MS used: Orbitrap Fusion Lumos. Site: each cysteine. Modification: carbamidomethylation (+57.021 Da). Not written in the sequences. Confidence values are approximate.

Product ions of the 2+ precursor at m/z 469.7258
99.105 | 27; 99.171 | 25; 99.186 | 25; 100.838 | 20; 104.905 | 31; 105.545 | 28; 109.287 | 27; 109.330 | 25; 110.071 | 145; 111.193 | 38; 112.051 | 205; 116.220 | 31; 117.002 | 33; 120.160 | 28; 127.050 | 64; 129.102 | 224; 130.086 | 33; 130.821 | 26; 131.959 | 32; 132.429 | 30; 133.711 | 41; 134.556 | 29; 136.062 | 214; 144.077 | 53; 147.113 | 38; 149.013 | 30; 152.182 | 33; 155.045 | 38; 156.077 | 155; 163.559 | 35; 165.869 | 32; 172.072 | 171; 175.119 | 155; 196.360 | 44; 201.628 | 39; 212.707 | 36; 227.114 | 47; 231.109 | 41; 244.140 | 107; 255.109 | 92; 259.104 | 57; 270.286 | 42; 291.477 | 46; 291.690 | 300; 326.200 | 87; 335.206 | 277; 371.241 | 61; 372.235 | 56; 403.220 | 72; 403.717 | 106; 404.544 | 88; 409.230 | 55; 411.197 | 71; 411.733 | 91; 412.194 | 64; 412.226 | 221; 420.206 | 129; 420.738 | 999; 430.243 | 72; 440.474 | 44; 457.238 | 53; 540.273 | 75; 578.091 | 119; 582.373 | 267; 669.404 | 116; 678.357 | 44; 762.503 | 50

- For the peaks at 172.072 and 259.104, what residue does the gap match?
  The spacing comes out at 87.032. That corresponds to serine (S), residue mass 87.032.

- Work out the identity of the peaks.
  144.077 [a2]; 155.045 [b2-NH3]; 172.072 [b2]; 175.119 [y1]; 231.109 [a3]; 244.140 [y2-H3PO4]; 259.104 [b3]; 291.690 [y5-H3PO4(2+)]; 335.206 [y6-H3PO4(2+)]; 372.235 [y3-H3PO4]; 420.738 [precursor-H3PO4(2+)]; 582.373 [y5-H3PO4]; 669.404 [y6-H3PO4]

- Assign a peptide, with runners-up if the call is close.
  GNSPIKS[Phospho]R, 99%

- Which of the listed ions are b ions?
  b2 and b3.